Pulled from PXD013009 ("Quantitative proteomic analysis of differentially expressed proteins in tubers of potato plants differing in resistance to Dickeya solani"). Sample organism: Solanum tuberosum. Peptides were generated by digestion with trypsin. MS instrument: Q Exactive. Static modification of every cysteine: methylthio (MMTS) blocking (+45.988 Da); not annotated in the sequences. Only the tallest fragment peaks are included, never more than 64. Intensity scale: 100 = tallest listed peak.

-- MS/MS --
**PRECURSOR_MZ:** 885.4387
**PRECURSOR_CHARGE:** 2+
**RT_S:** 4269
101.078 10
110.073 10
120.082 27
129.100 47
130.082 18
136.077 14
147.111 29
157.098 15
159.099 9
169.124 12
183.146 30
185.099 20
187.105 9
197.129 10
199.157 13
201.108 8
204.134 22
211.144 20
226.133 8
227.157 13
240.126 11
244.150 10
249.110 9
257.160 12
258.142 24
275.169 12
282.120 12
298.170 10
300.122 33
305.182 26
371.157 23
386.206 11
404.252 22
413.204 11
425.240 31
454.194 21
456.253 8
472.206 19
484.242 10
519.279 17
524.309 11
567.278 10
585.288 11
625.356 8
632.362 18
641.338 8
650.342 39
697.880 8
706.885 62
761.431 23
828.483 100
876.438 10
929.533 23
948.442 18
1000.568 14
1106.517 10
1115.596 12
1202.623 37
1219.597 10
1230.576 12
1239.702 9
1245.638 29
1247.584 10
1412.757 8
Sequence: EAVRDVYDGTLFEQK
How sure: 90%
Molecular formula: C78H120N20O27
Calculated monoisotopic mass: 1768.8632 Da
Mass error: -0.2 ppm
Residues the ladder does not order: E1-R4, D5-D8, G9-T10, F12-E13
Marked peaks: y1 (147.111), immonium F (120.082), y2-NH3 (258.142), b8 (948.442), immonium Y (136.077), y2-H2O (257.160), y2 (275.169), y3-H2O (386.206), b11 (1219.597), b10 (1106.517), parent-H2O++ (876.438), b4 (456.253)